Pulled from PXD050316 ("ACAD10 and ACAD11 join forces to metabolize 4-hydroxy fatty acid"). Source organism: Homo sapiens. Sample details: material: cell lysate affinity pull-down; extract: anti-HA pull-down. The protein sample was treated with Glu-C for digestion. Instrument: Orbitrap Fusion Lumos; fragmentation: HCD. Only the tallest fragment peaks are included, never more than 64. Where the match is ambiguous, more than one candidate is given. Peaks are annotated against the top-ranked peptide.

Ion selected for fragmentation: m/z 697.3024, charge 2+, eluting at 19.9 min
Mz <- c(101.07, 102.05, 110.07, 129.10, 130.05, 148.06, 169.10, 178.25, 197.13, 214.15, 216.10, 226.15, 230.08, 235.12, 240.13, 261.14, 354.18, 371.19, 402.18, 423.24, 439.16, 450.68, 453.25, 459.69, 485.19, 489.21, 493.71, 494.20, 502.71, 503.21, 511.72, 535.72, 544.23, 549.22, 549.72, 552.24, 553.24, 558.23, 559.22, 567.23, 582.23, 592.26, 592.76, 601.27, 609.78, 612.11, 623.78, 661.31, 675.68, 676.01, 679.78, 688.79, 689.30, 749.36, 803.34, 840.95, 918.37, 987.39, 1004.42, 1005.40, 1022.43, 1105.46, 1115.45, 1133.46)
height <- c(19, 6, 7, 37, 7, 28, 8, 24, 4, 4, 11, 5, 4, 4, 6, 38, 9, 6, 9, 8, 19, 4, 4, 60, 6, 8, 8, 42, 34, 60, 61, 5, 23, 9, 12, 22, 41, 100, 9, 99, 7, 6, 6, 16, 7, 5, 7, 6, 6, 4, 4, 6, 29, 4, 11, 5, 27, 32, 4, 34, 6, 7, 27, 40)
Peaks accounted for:
148.06: y1
261.14: y2
130.05: b1
439.16: b4
552.24: b5
689.30: b6
803.34: b7
402.18: b7²⁺
918.37: b8
459.69: b8²⁺
1005.40: b9
503.21: b9²⁺
1133.46: b10
567.23: b10²⁺
623.78: b11²⁺
371.19: y3-H2O
450.68: b8-H2O²⁺
987.39: b9-H2O
494.20: b9-H2O²⁺
1115.45: b10-H2O
558.23: b10-H2O²⁺
102.05: a1
661.31: a6
1105.46: a10
688.79: p-NH3²⁺
216.10: internal-SQ
230.08: internal-ND
101.07: immonium Q
110.07: immonium H
Rank 1: [Acetyl]-SGDHLHNDSQIE
ID confidence: firm, 99%
Chemical formula: C56H84N18O24
Calculated monoisotopic mass: 1392.5906 Da
Error: -0.2 ppm
Intensity explained: 65%
Bond coverage: 9 of 11
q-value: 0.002
Protein: DNA topoisomerase 1 (TOP1, P11387)
Protein positions: 2-13
Order not fixed by the main ion series: G2-H4